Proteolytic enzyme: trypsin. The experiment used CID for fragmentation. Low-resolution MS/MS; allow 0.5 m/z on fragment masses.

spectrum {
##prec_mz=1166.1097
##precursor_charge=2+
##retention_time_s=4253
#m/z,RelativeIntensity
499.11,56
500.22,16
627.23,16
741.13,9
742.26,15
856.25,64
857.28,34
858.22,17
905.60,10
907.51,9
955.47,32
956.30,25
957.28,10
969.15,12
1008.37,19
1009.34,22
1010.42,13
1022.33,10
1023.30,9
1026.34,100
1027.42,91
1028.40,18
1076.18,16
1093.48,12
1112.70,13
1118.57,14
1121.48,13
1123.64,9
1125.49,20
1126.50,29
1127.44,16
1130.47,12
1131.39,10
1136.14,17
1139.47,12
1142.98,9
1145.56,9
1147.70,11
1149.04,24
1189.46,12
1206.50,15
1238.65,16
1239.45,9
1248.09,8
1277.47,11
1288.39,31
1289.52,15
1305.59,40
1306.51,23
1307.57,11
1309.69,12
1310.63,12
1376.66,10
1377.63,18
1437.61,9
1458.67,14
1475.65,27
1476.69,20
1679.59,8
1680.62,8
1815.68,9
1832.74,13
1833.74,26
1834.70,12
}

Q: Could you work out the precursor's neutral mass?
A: Neutral mass = 2 × (m/z − 1.00728) = 2330.205 Da.

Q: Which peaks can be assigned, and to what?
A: 499.11: y4, 627.23: y6, 741.13: y7, 856.25: y8, 955.47: y9, 1026.34: y10, 1125.49: y11, 1238.65: y12, 1309.69: y13, 1437.61: y14, 1679.59: y16, 1022.33: b8, 1093.48: b9, 1206.50: b10, 1305.59: b11, 1376.66: b12, 1475.65: b13, 1832.74: b17, 1008.37: y10-H2O, 1009.34: y10-NH3, 1189.46: b10-NH3, 1458.67: b13-NH3, 1815.68: b17-NH3, 500.22: y4 isotope, 857.28: y8 isotope, 956.30: y9 isotope, 1010.42: y10-NH3 isotope, 1239.45: y12 isotope, 1306.51: b11 isotope, 1310.63: y13 isotope, 1476.69: b13 isotope, 1680.62: y16 isotope

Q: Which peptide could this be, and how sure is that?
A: FDYILNQQALVAVDNGAPINR
Certainty: secure

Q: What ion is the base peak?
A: The ion at m/z 1026.34 is y10, corresponding to the last 10 residues (AVDNGAPINR), charge 1+.

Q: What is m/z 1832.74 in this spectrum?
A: That peak, m/z 1832.74, is b17: the first 17 residues (FDYILNQQALVAVDNGA), charge 1+.